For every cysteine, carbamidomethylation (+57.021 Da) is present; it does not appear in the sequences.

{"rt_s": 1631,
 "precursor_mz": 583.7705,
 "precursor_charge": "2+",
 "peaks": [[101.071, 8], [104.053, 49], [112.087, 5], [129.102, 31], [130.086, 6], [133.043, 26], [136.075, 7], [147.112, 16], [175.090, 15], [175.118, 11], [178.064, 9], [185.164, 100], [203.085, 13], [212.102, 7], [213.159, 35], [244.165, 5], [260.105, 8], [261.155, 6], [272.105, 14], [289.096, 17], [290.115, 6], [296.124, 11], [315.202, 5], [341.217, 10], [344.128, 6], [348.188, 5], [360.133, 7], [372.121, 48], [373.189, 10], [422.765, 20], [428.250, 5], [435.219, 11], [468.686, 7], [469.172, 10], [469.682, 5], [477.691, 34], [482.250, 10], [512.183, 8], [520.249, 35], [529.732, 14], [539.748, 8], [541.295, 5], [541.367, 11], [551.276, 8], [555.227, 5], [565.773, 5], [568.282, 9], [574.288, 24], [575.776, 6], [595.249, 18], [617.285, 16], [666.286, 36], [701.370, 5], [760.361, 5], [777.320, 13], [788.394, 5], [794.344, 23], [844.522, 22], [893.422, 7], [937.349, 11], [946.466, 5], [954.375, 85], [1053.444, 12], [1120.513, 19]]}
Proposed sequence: IVCQACSSNK
Posterior probability: 99%
Modifications: only the fixed ones | Theoretical neutral mass: 1165.5220 Da | Error: +3.8 ppm | Bond coverage: 9 of 9 | From protein: FYVE, RhoGEF and PH domain-containing protein 6 (FGD6, Q6ZV73) | Location: 1250-1259 | Protein's organism: Homo sapiens | Neutral mass: 1165.526 Da
Assigned peaks: a(2) (185.164); y(8) (954.375); y(6) (666.286); b(2) (213.159); y(8)++ (477.691); y(1)-H2O (129.102); imm. C(cam) (133.043); y(7) (794.344); y(5) (595.249); internal CQ (289.096); y(1) (147.112); y(7)-NH3 (777.320); y(9) (1053.444); y(4) (435.219); y(8)-NH3 (937.349); b(3) (373.189); internal VC (260.105); imm. Q (101.071); y(8)-H2O++ (468.686); internal CQA (360.133); y(2) (261.155); y(1)-NH3 (130.086); y(3) (348.188)

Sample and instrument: Sample source (organism): Homo sapiens. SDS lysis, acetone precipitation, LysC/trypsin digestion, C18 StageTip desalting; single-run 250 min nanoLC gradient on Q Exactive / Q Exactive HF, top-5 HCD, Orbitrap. Sample conditions: material: primary fallopian tube epithelial cells. Proteolysis: trypsin. Note that fragmentation was by HCD.